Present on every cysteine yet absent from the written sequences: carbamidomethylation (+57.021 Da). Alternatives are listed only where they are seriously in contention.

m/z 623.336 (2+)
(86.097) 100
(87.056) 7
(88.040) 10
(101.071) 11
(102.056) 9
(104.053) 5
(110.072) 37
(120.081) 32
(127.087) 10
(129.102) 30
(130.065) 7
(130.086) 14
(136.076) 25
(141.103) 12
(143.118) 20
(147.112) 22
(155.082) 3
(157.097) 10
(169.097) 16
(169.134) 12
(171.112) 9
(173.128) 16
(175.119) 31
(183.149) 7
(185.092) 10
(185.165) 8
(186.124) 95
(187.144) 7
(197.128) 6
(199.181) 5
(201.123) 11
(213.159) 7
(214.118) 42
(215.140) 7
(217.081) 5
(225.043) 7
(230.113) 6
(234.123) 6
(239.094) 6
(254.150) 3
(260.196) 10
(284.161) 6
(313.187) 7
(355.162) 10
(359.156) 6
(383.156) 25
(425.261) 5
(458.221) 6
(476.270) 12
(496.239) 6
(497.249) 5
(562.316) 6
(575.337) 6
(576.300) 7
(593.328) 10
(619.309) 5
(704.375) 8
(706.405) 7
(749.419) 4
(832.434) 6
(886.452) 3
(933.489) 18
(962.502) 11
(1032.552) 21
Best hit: NVVTQEVSELK
Confidence in the match: almost certain, 99%
Next best: none found
Formula: C53H92N14O20; Calculated mass: 1244.6612 Da; Matched intensity: 52%; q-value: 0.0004; Stretches of unproven order: N1-V2, S8-E9
Marked peaks:
  86.097 imm. L/I
  87.056 a1
  101.071 imm. Q
  102.056 imm. E
  129.102 y1-18
  130.086 y1-17
  147.112 y1
  173.128 internal-VT-28
  186.124 a2
  201.123 internal-VT
  214.118 b2
  217.081 internal-SE
  230.113 internal-TQ
  260.196 y2
  313.187 b3
  359.156 internal-TQE
  458.221 internal-VTQE
  476.270 y4
  575.337 y5
  704.375 y6
  832.434 y7
  933.489 y8
  1032.552 y9

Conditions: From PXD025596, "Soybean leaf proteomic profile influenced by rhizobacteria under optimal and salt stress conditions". This one is from Glycine max. Sample conditions: material: leaf; setting: growth chamber, vermiculite; time: 28 days after planting. The protein sample was treated with trypsin for digestion. Acquisition instrument: Q Exactive HF.